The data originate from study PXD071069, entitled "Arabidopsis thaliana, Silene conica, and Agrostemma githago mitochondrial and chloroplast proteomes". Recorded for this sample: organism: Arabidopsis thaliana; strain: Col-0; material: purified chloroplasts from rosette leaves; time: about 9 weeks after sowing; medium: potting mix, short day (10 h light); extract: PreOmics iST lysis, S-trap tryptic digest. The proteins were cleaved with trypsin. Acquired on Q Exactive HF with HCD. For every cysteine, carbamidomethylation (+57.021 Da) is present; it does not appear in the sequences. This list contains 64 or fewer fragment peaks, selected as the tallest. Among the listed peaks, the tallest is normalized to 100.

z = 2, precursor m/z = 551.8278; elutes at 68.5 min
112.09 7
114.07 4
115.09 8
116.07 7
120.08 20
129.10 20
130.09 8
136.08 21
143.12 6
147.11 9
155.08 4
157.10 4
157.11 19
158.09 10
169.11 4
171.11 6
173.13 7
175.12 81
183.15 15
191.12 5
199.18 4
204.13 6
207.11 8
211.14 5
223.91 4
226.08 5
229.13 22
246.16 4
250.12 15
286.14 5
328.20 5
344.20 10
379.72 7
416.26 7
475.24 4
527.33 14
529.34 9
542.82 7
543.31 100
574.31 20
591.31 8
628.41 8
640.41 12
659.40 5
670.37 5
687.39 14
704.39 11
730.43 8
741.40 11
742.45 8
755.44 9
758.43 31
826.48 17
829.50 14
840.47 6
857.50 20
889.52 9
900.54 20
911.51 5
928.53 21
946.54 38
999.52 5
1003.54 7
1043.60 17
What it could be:
#1 RGFNVIAVAR: 99%
Chemical formula: C49H83N17O12; Precursor error: +0.3 ppm; Backbone bonds with an ion: 9 of 9; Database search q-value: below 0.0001; Residues whose order the peaks leave open: none
Peak assignments:
* 543.31 = parent-NH3++
* 175.12 = y1+
* 946.54 = y9+
* 758.43 = b7+
* 229.13 = y2-NH3+
* 928.53 = b9+
* 857.50 = b8+
* 900.54 = a9+
* 574.31 = b5+
* 120.08 = imm(F)
* 157.11 = y1-H2O+
* 687.39 = b6+
* 829.50 = a8+
* 741.40 = b7-NH3+
* 158.09 = y1-NH3+
* 344.20 = b6++
* 529.34 = y5+
* 889.52 = y8+
* 628.41 = y6+
* 742.45 = y7+
* 730.43 = a7+
* 112.09 = imm(R-NH3)
* 379.72 = b7++
* 416.26 = y4+
* 542.82 = parent-H2O++
* 171.11 = internal-AV
* 143.12 = internal-AV-CO
* 840.47 = b8-NH3+
* 911.51 = b9-NH3+
* 670.37 = b6-NH3+
* 328.20 = y3-NH3+
* 659.40 = a6+
* 246.16 = y2+
* 475.24 = b4+